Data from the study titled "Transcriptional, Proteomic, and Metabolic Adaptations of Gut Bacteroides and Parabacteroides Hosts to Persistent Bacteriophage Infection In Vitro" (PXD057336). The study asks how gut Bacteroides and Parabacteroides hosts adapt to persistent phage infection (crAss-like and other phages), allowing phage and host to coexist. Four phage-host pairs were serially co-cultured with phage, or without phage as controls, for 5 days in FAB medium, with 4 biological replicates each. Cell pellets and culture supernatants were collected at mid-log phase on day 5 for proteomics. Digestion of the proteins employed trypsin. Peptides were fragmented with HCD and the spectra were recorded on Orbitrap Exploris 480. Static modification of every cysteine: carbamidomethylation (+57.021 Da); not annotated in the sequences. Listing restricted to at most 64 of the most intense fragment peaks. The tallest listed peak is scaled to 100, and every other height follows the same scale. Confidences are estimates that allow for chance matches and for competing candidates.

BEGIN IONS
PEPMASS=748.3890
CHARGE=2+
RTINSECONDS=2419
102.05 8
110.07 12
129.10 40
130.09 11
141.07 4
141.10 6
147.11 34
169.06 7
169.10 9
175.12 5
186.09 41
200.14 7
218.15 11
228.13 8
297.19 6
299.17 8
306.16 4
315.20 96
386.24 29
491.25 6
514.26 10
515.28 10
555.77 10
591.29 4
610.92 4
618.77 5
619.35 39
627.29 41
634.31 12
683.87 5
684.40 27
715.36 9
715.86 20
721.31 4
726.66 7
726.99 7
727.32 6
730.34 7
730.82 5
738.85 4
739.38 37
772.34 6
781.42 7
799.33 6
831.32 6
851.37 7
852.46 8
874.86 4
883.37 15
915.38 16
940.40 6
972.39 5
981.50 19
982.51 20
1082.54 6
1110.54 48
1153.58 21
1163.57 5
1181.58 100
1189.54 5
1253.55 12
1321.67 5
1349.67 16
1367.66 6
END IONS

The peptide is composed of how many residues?
Residues: 14.

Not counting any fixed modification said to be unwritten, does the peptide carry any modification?
No, none to report.

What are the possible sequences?
EEVRPAVAEEAPAK [confident, 99%]

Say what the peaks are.
102.05 a1; 129.10 y1-H2O; 130.09 y1-NH3; 141.10 int. PA-CO; 147.11 y1; 169.10 int. PA; 200.14 y2-H2O; 218.15 y2; 297.19 y3-H2O; 315.20 y3; 386.24 y4; 491.25 b9²⁺; 514.26 b4; 515.28 y5; 555.77 b10²⁺; 591.29 b11²⁺; 619.35 y12²⁺; 683.87 y13²⁺; 715.36 y7; 739.38 precursor-H2O²⁺; 781.42 b7; 852.46 b8; 981.50 b9; 982.51 y10; 1082.54 a10; 1110.54 b10; 1153.58 a11; 1163.57 b11-H2O; 1181.58 b11; 1321.67 a13; 1349.67 b13

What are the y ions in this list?
y1, y2, y3, y4, y5, y7, y10, y12 and y13.

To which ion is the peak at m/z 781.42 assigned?
The signal at m/z 781.42 corresponds to b7, namely the first 7 residues (EEVRPAV), charge 1+.

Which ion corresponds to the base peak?
m/z 1181.58 is labelled b11, which refers to the first 11 residues (EEVRPAVAEEA), charge 1+.

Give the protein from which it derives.
Translation initiation factor IF-2 (infB, A0AAQ0LRA3, Bacteroides intestinalis), residues 218 to 231.